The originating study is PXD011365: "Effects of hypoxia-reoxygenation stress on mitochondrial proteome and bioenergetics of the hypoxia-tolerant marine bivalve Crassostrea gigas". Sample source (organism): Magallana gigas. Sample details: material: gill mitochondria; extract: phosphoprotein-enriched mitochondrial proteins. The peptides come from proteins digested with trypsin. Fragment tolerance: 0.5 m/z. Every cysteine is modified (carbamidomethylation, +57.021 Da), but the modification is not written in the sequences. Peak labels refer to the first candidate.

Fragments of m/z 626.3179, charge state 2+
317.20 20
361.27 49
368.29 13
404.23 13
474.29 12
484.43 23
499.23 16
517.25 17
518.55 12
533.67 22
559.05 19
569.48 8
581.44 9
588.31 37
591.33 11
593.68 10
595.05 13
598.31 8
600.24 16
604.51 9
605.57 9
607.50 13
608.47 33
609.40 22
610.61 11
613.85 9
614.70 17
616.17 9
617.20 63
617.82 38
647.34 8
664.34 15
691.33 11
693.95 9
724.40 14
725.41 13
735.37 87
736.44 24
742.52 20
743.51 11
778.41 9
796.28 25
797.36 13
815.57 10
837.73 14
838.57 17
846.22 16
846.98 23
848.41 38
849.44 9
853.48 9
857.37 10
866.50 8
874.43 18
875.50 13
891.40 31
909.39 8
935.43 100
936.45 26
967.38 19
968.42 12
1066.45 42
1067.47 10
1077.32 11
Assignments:
y2	361.27
y3	474.29
y4	588.31
y5	735.37
y5++	368.29
y6	848.41
y7	935.43
y8	1066.45
y9++	569.48
b3	317.20
b4	404.23
b5	517.25
b6	664.34
b7	778.41
b8	891.40
b5-H2O	499.23
b8-NH3	874.43
prec-H2O++	617.20
y5 M+1	736.44
y6 M+1	849.44
b8-NH3 M+1	875.50
y7 M+1	936.45
y8 M+1	1067.47
Possible peptides:
  NAMSLFNLWR (confidence 0.99)
Modified residues: none; Calculated mass: 1250.6230 Da; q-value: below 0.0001; Source protein: Septin-type G domain-containing protein (A0A8W8P034); Residues: 319-328; Order not shown by the fragments: W9-R10